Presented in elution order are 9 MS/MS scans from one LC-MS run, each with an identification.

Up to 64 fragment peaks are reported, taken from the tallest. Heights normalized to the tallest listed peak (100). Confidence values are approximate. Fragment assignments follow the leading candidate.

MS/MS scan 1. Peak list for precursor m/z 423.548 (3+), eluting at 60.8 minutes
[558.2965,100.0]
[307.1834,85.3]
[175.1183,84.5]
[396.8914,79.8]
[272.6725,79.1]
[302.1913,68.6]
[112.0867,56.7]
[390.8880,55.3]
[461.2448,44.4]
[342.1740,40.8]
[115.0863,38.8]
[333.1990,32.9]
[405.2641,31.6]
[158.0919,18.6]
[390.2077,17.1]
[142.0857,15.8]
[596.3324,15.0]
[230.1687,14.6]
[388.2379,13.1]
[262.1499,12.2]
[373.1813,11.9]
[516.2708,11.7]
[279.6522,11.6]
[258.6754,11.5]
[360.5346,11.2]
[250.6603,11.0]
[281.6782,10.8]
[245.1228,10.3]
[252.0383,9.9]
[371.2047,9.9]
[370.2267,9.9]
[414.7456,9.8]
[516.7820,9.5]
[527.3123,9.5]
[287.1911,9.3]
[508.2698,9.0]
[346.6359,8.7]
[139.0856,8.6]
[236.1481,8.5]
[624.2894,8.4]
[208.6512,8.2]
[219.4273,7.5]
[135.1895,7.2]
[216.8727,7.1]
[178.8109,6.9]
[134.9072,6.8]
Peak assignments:
175.1183 → y1 +R
262.1499 → y2 +S
390.2077 → y3 +Q
461.2448 → y4 +A
558.2965 → y5 +P
279.6522 → y5++
287.1911 → b1 +[TMT6plex]-G
388.2379 → b2 +T
272.6725 → b3++ +R
158.0919 → y1-NH3
245.1228 → y2-NH3
373.1813 → y3-NH3
370.2267 → b2-H2O
527.3123 → b3-NH3
307.1834 → b4-H3PO4++
390.8880 → p-H3PO4+++
112.0867 → imm R-NH3
230.1687 → tag ion
Possible sequences:
1. [TMT6plex]-GTRS[Phospho]PAQSR	99%
Monoisotopic mass: 1267.6237 Da
Backbone bonds with an ion: 8 of 8
Source protein: Ion transport domain-containing protein (CHLRE_09g397142v5, A0A2K3DEN8)
Position in protein: 1429-1437

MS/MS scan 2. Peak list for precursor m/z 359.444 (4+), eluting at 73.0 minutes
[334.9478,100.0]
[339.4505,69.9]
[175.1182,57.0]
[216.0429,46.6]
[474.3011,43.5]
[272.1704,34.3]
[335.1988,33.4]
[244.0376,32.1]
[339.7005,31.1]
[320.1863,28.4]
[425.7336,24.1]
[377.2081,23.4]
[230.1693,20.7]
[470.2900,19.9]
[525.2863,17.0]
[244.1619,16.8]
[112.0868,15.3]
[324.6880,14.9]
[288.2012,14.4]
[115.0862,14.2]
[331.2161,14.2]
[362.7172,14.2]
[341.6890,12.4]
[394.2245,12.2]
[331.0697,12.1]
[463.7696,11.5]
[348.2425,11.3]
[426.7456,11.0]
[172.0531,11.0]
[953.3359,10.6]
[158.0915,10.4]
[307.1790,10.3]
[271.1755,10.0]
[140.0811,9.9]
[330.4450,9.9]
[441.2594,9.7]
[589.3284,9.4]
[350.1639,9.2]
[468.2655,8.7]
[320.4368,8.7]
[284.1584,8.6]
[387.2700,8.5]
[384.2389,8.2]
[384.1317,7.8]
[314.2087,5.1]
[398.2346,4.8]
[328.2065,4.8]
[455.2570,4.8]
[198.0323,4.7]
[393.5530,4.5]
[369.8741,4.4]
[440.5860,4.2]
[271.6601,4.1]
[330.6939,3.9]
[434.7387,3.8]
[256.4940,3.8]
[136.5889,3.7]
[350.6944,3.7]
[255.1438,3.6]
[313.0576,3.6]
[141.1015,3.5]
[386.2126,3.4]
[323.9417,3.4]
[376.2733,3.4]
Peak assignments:
175.1182 → y1 +R
272.1704 → y2 +P
136.5889 → y2++
271.6601 → y5++ +GGR
307.1790 → y6++ +A
331.2161 → b1 +[TMT6plex]-T
244.1619 → b2++ +R
328.2065 → b4++ +PA
158.0915 → y1-NH3
255.1438 → y2-NH3
468.2655 → y4-NH3
525.2863 → y5-NH3
341.6890 → y7-H3PO4++
377.2081 → y8-H3PO4++
425.7336 → y9-H3PO4++
470.2900 → b2-NH3
362.7172 → b5-H3PO4++
398.2346 → b6-H3PO4++
426.7456 → b7-H3PO4++
455.2570 → b8-H3PO4++
334.9478 → p-H3PO4++++
112.0868 → imm R-NH3
230.1693 → tag ion
335.1988 → p-H3PO4++++ M+1
Possible sequences:
1. [TMT6plex]-TRPAS[Phospho]AGGRPR	99%
Monoisotopic mass: 1433.7456 Da
Backbone bonds with an ion: 7 of 10
Source protein: Uncharacterized protein (CHLRE_03g180900v5, A0A2K3DXR2)
Position in protein: 25-35

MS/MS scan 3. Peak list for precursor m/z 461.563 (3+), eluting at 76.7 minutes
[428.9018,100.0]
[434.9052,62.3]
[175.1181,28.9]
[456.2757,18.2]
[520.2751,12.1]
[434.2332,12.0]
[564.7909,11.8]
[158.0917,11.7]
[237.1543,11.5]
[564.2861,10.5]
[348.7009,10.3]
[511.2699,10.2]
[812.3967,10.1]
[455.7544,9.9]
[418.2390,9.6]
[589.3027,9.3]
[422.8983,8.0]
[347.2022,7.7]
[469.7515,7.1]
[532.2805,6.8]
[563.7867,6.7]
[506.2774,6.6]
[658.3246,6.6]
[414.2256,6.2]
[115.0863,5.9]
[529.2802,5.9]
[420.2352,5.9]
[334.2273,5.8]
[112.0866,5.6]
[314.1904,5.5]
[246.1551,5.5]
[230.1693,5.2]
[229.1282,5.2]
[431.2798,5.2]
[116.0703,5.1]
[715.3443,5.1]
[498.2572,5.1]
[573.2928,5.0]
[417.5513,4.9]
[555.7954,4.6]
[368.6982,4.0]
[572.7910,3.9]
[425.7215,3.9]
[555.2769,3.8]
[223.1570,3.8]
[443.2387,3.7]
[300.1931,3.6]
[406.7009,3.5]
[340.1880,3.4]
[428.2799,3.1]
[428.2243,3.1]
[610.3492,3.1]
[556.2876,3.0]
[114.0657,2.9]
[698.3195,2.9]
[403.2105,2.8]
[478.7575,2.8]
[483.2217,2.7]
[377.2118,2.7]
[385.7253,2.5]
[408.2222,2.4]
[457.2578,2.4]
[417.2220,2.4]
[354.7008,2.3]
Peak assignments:
175.1181 → y1 +R
246.1551 → y2 +A
347.2022 → y3 +T
418.2390 → y4 +A
532.2805 → y5 +N
589.3027 → y6 +G
237.1543 → b2++ +[TMT6plex]-SR
314.1904 → b4++ +PG
483.2217 → b7++ +S[Phospho]GN
158.0917 → y1-NH3
229.1282 → y2-NH3
658.3246 → y7-H3PO4
715.3443 → y8-H3PO4
812.3967 → y9-H3PO4
406.7009 → y9-H3PO4++
456.2757 → b2-NH3
610.3492 → b4-NH3
348.7009 → b5-H3PO4++
377.2118 → b6-H3PO4++
434.2332 → b7-H3PO4++
469.7515 → b8-H3PO4++
520.2751 → b9-H3PO4++
555.7954 → b10-H3PO4++
428.9018 → p-H3PO4+++
112.0866 → imm R-NH3
230.1693 → tag ion
Possible sequences:
1. [TMT6plex]-SRPGS[Phospho]GNATAR	99%
Monoisotopic mass: 1381.6666 Da
Backbone bonds with an ion: 8 of 10
Source protein: Uncharacterized protein (CHLRE_15g636600v5, A0A2K3CWI5)
Position in protein: 338-348

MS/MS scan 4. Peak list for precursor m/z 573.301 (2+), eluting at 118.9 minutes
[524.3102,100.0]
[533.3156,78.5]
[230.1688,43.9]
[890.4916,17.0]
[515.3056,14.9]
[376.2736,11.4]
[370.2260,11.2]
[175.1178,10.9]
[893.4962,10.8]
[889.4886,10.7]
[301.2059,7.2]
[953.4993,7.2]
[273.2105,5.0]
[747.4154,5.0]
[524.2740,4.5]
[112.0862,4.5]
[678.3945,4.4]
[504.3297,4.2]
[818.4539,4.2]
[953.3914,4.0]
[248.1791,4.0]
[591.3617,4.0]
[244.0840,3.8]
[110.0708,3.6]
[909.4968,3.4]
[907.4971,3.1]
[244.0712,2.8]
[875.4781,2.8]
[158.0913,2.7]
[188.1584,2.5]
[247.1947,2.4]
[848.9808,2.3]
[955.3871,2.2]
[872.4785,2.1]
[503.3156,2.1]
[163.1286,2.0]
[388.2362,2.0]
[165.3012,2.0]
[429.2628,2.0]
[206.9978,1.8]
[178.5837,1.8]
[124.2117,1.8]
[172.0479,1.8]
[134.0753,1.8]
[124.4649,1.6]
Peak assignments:
376.2736 → y1 +K[TMT6plex]
504.3297 → y3 +GA
591.3617 → y4 +S
678.3945 → y5 +S
301.2059 → b1 +[TMT6plex]-A
747.4154 → y6-H3PO4
370.2260 → b2-H3PO4
273.2105 → a1
524.3102 → p-H3PO4++
230.1688 → tag ion
Possible sequences:
1. [TMT6plex]-AS[Phospho]SSGAK[TMT6plex]	85%
2. [TMT6plex]-ASS[Phospho]SGAK[TMT6plex]	15%
Monoisotopic mass: 1144.5895 Da
Backbone bonds with an ion: 5 of 6

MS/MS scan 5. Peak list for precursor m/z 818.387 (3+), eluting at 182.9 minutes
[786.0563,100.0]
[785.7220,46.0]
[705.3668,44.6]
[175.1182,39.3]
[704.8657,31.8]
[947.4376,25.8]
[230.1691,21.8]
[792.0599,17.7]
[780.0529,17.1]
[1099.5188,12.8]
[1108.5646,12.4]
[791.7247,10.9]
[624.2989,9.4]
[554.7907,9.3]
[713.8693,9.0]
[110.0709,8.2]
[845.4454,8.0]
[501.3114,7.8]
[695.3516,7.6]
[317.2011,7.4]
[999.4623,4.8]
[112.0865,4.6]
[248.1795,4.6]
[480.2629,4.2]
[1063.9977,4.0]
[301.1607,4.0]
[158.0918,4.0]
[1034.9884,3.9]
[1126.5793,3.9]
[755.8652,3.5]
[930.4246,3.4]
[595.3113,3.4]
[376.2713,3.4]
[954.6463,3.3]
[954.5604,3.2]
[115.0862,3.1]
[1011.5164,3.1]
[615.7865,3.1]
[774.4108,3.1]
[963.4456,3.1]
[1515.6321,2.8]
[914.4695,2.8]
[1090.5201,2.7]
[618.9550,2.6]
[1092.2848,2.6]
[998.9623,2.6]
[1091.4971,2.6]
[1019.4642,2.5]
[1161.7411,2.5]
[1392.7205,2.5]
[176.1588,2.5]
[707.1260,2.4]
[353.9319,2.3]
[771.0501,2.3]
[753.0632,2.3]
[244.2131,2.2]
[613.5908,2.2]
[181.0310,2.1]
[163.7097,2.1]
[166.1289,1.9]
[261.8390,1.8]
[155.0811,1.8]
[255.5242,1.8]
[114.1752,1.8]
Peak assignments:
175.1182 → y1 +R
501.3114 → y5
774.4108 → y8 +GSE
845.4454 → y9 +A
930.4246 → y18++
317.2011 → b1 +[TMT6plex]-S
480.2629 → b2 +Y
695.3516 → b4 +NT
947.4376 → b6 +HD
1091.4971 → b8 +GS
624.2989 → b9++ +R
158.0918 → y1-NH3
914.4695 → y10-H3PO4
1011.5164 → y11-H3PO4
1108.5646 → y12-H3PO4
554.7907 → y12-H3PO4++
704.8657 → y15-H3PO4++
615.7865 → b9-NH3++
755.8652 → b12-H3PO4++
963.4456 → b17-H3PO4++
998.9623 → b18-H3PO4++
785.7220 → p-H3PO4+++
301.1607 → internal-GSR
110.0709 → imm H
112.0865 → imm R-NH3
230.1691 → tag ion
705.3668 → y15-H3PO4++ M+1
786.0563 → p-H3PO4+++ M+1
999.4623 → b18-H3PO4++ M+1
Possible sequences:
1. [TMT6plex]-SYNTHDGSRPPS[Phospho]AGSEAAALR	99%
Monoisotopic mass: 2452.1335 Da
Backbone bonds with an ion: 11 of 20
Source protein: EF-hand domain-containing protein (CHLRE_09g413950v5, A0A2K3DFU4)
Position in protein: 1950-1970

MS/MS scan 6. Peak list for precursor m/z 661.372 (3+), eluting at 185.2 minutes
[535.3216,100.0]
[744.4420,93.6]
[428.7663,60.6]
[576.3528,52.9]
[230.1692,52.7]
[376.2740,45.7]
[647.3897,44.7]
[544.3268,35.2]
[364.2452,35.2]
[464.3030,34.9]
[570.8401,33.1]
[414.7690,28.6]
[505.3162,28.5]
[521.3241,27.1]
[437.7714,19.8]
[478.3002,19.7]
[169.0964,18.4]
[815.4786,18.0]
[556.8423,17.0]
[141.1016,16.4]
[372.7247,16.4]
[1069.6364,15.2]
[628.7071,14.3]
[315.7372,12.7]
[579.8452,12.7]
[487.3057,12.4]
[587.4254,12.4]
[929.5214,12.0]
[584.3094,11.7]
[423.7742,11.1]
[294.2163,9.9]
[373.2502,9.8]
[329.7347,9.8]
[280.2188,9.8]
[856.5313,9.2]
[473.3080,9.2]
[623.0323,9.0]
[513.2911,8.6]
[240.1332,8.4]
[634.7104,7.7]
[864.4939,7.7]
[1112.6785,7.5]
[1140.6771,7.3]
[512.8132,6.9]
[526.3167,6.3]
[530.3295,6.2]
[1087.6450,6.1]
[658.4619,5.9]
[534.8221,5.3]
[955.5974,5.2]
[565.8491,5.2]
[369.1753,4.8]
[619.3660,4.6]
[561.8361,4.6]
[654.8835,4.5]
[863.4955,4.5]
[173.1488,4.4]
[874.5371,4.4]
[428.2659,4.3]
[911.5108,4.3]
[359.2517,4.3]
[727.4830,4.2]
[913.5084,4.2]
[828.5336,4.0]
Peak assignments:
376.2740 → y1 +K[TMT6plex]
505.3162 → y2 +E
576.3528 → y3 +A
647.3897 → y4 +A
744.4420 → y5 +P
372.7247 → y5++
815.4786 → y6 +A
929.5214 → y7 +N
587.4254 → b1 +[TMT6plex]-K[TMT6plex]
294.2163 → b1++
658.4619 → b2 +A
329.7347 → b2++
584.3094 → b6++
359.2517 → y1-NH3
487.3057 → y2-H2O
911.5108 → y7-H2O
727.4830 → b3-H3PO4
364.2452 → b3-H3PO4++
856.5313 → b4-H3PO4
428.7663 → b4-H3PO4++
955.5974 → b5-H3PO4
478.3002 → b5-H3PO4++
1069.6364 → b6-H3PO4
535.3216 → b6-H3PO4++
1140.6771 → b7-H3PO4
570.8401 → b7-H3PO4++
619.3660 → b8-H3PO4++
654.8835 → b9-H3PO4++
628.7071 → p-H3PO4+++
141.1016 → internal-AP-CO
169.0964 → internal-AP
240.1332 → internal-APA
369.1753 → internal-PAAE
230.1692 → tag ion
Possible sequences:
1. [TMT6plex]-K[TMT6plex]AS[Phospho]EVNAPAAEK[TMT6plex]	99%
Monoisotopic mass: 1981.0854 Da
Backbone bonds with an ion: 9 of 11
Source protein: Uncharacterized protein (CHLRE_15g639100v5, A0A2K3CWR1)
Position in protein: 829-840

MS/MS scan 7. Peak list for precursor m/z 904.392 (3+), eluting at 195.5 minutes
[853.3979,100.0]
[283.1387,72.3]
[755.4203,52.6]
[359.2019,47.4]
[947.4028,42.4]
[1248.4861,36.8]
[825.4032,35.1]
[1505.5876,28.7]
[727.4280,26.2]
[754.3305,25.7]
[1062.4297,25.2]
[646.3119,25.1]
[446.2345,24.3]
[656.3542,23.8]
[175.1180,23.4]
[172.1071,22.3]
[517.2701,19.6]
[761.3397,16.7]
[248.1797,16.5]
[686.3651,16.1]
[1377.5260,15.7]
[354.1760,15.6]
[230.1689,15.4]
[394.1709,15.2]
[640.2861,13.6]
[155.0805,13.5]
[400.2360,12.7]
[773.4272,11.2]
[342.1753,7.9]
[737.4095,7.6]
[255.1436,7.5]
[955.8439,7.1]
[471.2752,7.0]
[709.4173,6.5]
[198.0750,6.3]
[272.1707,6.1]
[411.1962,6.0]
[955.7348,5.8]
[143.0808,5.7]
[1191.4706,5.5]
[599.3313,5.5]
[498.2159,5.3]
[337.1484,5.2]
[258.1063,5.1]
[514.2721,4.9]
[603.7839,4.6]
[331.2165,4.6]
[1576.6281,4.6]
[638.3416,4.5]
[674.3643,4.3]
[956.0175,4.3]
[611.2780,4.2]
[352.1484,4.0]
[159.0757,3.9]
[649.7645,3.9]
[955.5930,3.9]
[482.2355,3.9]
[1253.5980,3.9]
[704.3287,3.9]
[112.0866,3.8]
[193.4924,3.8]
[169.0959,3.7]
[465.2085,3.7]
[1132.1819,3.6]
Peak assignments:
175.1180 → y1 +R
359.2019 → y3 +PS
446.2345 → y4 +S
517.2701 → y5 +A
646.3119 → y6 +E
761.3397 → y7 +D
947.4028 → y9 +GE
1062.4297 → y10 +D
1191.4706 → y11 +E
1248.4861 → y12 +G
1377.5260 → y13 +E
1505.5876 → y15 +GA
1576.6281 → y16 +A
331.2165 → b1 +[TMT6plex]-T
498.2159 → b2 +S[Phospho]
640.2861 → b4 +AA
754.3305 → b6 +GG
853.3979 → b7 +V
342.1753 → y3-NH3
400.2360 → b2-H3PO4
471.2752 → b3-H3PO4
599.3313 → b5-H3PO4
656.3542 → b6-H3PO4
755.4203 → b7-H3PO4
825.4032 → a7
143.0808 → internal-AA
155.0805 → internal-PG
159.0757 → internal-AS
258.1063 → internal-GAE
283.1387 → internal-PGQ
354.1760 → internal-PGQA
411.1962 → internal-PGQAG
482.2355 → internal-PGQAGA
112.0866 → imm R-NH3
230.1689 → tag ion
Possible sequences:
1. [TMT6plex]-TS[Phospho]AAGGVPGQAGAEGEDGEDEASPSR	95%
Monoisotopic mass: 2710.1558 Da
Backbone bonds with an ion: 18 of 25
Source protein: Flagellar associated protein (CHLRE_02g077600v5, A0A2K3E0D7)
Position in protein: 1803-1828

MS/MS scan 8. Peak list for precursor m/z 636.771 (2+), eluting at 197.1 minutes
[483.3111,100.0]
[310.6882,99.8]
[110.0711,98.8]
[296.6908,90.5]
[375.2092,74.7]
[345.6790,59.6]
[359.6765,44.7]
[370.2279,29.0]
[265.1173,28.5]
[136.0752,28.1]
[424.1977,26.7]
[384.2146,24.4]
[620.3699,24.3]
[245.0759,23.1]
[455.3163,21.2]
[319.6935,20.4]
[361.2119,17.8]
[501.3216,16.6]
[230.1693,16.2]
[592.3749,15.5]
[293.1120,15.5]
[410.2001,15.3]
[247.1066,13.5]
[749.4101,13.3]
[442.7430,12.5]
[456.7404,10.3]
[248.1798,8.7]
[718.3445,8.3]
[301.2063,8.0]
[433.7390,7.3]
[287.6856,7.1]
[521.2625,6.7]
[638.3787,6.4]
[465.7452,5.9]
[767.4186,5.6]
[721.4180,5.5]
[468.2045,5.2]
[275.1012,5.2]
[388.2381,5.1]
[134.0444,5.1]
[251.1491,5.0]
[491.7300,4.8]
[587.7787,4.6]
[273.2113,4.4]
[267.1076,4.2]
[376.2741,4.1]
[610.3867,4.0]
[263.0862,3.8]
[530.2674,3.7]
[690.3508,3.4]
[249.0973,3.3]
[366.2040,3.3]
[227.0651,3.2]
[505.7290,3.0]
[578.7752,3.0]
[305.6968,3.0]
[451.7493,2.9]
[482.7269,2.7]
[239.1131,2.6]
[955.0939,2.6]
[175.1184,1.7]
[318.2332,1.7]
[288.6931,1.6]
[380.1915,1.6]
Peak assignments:
134.0444 → y1 +D
263.0862 → y2 +E
301.2063 → b1 +[TMT6plex]-A
468.2045 → b2 +S[Phospho]
718.3445 → b4 +LH
359.6765 → b4++
424.1977 → b5++ +E
505.7290 → b6++ +Y
245.0759 → y2-H2O
370.2279 → b2-H3PO4
483.3111 → b3-H3PO4
620.3699 → b4-H3PO4
310.6882 → b4-H3PO4++
749.4101 → b5-H3PO4
375.2092 → b5-H3PO4++
456.7404 → b6-H3PO4++
521.2625 → b7-H3PO4++
273.2113 → a1
690.3508 → a4
587.7787 → p-H3PO4++
239.1131 → internal-HE-CO
249.0973 → internal-HE-H2O
251.1491 → internal-LH
265.1173 → internal-EY-CO
267.1076 → internal-HE
275.1012 → internal-EY-H2O
293.1120 → internal-EY
380.1915 → internal-LHE
110.0711 → imm H
136.0752 → imm Y
230.1693 → tag ion
Possible sequences:
1. [TMT6plex]-AS[Phospho]LHEYED	99%
Monoisotopic mass: 1271.5274 Da
Backbone bonds with an ion: 6 of 7

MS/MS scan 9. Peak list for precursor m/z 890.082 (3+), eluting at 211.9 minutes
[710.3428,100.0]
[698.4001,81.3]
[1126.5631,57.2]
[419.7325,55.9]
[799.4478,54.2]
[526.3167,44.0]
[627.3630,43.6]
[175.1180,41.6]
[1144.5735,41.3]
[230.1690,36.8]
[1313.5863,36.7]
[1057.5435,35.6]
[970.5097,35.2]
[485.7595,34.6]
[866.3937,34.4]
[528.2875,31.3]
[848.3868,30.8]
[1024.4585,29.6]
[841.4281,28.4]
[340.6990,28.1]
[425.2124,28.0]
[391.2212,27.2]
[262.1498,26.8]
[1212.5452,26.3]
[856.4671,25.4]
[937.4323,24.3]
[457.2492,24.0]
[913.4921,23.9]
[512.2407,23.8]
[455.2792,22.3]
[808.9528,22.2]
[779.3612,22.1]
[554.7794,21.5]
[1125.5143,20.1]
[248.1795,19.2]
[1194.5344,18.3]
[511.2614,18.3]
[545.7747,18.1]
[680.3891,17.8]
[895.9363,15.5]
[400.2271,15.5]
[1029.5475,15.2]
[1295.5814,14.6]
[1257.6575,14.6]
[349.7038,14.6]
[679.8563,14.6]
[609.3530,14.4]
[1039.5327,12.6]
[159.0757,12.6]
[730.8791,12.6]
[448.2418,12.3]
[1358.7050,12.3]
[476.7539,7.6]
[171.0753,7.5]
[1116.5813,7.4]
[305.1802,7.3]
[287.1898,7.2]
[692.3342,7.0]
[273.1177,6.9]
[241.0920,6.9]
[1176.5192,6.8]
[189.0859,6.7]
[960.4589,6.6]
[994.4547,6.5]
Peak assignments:
175.1180 → y1 +R
262.1498 → y2 +S
425.2124 → y3 +Y
512.2407 → y4 +S
710.3428 → y6 +PT
287.1898 → b1 +[TMT6plex]-G
455.2792 → b3 +PA
526.3167 → b4 +A
627.3630 → b5 +T
698.4001 → b6 +A
799.4478 → b7 +T
856.4671 → b8 +G
913.4921 → b9 +G
970.5097 → b10 +G
1057.5435 → b11 +S
1144.5735 → b12 +S
1257.6575 → b13 +I
1358.7050 → b14 +T
692.3342 → y6-H2O
779.3612 → y7-H3PO4
866.3937 → y8-H3PO4
937.4323 → y9-H3PO4
1024.4585 → y10-H3PO4
1125.5143 → y11-H3PO4
1212.5452 → y12-H3PO4
1313.5863 → y13-H3PO4
609.3530 → b5-H2O
680.3891 → b6-H2O
1039.5327 → b11-H2O
1126.5631 → b12-H2O
1029.5475 → a11
1116.5813 → a12
159.0757 → internal-TG
171.0753 → internal-TS-H2O
189.0859 → internal-TS
273.1177 → internal-TGGG
230.1690 → tag ion
Possible sequences:
1. [TMT6plex]-GPAATATGGGSSITSTSASS[Phospho]PTSYSR	95%
Monoisotopic mass: 2667.2228 Da
Backbone bonds with an ion: 18 of 25
Source protein: Uncharacterized protein (CHLRE_08g367250v5, A0A2K3DGY1)
Position in protein: 1051-1076

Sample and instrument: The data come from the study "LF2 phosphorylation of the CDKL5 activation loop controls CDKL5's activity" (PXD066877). Species of origin: Chlamydomonas reinhardtii. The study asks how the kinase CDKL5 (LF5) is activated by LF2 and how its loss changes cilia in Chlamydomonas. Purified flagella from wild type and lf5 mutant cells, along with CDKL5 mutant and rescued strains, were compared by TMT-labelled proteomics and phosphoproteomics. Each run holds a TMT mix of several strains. Sample details: method: TMT 6-plex, Q Exactive Plus. For digestion, trypsin was used. Fragmented using HCD.